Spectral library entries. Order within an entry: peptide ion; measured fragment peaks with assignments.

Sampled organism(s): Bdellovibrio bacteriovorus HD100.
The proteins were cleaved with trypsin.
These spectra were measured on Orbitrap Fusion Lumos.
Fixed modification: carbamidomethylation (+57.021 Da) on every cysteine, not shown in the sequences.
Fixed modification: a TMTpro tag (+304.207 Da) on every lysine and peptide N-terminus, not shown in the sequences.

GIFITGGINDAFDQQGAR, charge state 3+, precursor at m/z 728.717
	120.0802:10 (immonium F)
	175.1181:7 (y1+)
	216.0968:7 (internal TGG)
	226.8112:2
	226.8274:5
	228.1333:2 (internal IN)
	230.0758:6 (internal ND)
	246.1548:3 (y2+)
	301.1126:5 (internal NDA)
	301.1852:4
	303.1763:12 (y3+)
	311.6975:3
	329.1805:3 (internal ITGG)
	343.1597:2 (internal IND)
	362.2343:8 (b1+)
	368.2385:4
	409.7568:15
	414.2069:3 (y4-NH3+)
	418.7621:9
	431.2340:9 (y4+)
	438.2675:17
	447.3229:6 (a2+)
	451.3183:5
	475.3182:38 (b2+)
	475.7838:4
	522.3550:3
	541.2816:3
	542.2649:7 (y5-NH3+)
	558.2489:2
	559.2922:38 (y5+)
	588.4031:3
	594.3922:9 (a3+)
	621.3837:6
	622.3863:100 (b3+)
	637.8549:2
	646.8602:3
	657.2921:2 (y6-NH3+)
	674.3185:30 (y6+)
	707.4753:7 (a4+)
	732.4891:4
	734.4684:3
	735.4699:50 (b4+)
	804.3614:3 (y7-NH3+)
	818.5062:3 (b5-H2O+)
	821.3858:39 (y7+)
	836.5175:14 (b5+)
	875.5291:3 (b6-H2O+)
	892.4228:34 (y8+)
	893.5392:10 (b6+)
	922.5653:2 (a7+)
	949.5633:3
	950.5593:51 (b7+)
	1007.4493:20 (y9+)
	1035.6462:2 (a8+)
	1063.6434:4 (b8+)
	1103.4830:2 (y10-H2O+)
	1104.4650:11 (y10-NH3+)
	1121.4919:43 (y10+)
	1132.4600:5
	1234.5798:2 (y11+)
	1291.5936:4 (y12+)
	1331.5923:3 (y13-NH3+)
	1348.6187:9 (y13+)
	1449.6586:4 (y14+)
Estimated confidence: 0.99

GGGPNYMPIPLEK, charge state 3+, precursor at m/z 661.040
	110.0710:31
	136.0754:49 (immonium Y)
	183.1487:29 (internal PI-CO)
	211.1436:14 (internal PI)
	212.1025:5 (internal PN)
	226.8215:23
	230.1701:4
	232.1767:3
	233.1790:7
	235.1189:3
	287.1700:4
	288.2031:4
	305.2140:12 (tag ion)
	321.6799:9
	323.2248:14
	340.1858:6 (internal PLE)
	344.1904:10
	345.6974:8
	360.1960:8
	388.2877:6
	395.7531:30 (y4++)
	411.7242:8
	419.2579:7 (b2+)
	425.7220:37
	434.2555:15
	437.2490:8
	451.3192:62 (y1+)
	476.2785:33 (b3+)
	489.3353:6
	548.3011:12
	548.3656:8
	553.3321:4
	560.3716:25
	562.3547:5 (y2-H2O+)
	564.4033:7
	580.3623:49 (y2+)
	581.3193:23
	602.8386:3
	603.3323:5
	633.3887:17
	659.3823:4 (a5+)
	687.3734:100 (b5+)
	693.4468:19 (y3+)
	694.3836:6
	718.3831:5
	746.3705:3
	748.4156:15
	790.4980:87 (y4+)
	790.9126:4
	791.4088:5
	800.3953:4
	817.4087:4
	822.4418:18 (a6+)
	836.4357:15
	850.4368:53 (b6+)
	905.9477:4
	934.4930:7
	935.5096:4
	953.4870:8 (a7+)
	964.4604:4
	981.4769:35 (b7+)
	1000.6320:13 (y6+)
	1004.4633:3
	1191.6166:4 (b9+)
Estimated confidence: 0.99